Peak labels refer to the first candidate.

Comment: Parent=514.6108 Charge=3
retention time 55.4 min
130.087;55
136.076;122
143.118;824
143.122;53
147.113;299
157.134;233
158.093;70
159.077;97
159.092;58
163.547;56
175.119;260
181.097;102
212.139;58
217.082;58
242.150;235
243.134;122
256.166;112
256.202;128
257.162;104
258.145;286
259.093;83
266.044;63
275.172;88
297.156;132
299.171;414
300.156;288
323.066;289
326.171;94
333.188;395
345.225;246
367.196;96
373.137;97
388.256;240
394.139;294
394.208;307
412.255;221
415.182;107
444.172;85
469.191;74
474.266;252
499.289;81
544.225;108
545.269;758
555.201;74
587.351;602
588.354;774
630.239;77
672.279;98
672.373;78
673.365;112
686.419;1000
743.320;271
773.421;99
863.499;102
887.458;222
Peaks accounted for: 686.42 (y6) | 143.12 (a1) | 299.17 (int GIQ) | 147.11 (y1) | 300.16 (b2) | 258.15 (y2-NH3) | 743.32 (b6) | 388.26 (y3) | 242.15 (int AIG) | 412.26 (int IGIQ) | 544.23 (b4) | 415.18 (b3) | 257.16 (y2-H2O) | 672.28 (b5) | 373.14 (int DEQ) | 275.17 (y2) | 444.17 (int DEQA) | 499.29 (y4-NH3) | 130.09 (y1-NH3)
Call: [Carbamidomethyl]-IEDEQAIGIQLQK
P(correct): 65%
Alternatives: none
Neutral mass: 1540.811 Da

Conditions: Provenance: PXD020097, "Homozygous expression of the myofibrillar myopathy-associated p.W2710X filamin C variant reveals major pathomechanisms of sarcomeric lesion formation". The sample was obtained from Mus musculus. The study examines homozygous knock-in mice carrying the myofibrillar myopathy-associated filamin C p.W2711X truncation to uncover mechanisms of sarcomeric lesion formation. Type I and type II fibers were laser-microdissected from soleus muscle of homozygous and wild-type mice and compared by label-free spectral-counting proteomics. Sample details: material: soleus muscle fiber sarcoplasm, laser-microdissected; extract: tryptic digest. The digesting enzyme was trypsin. Acquisition instrument: Q Exactive.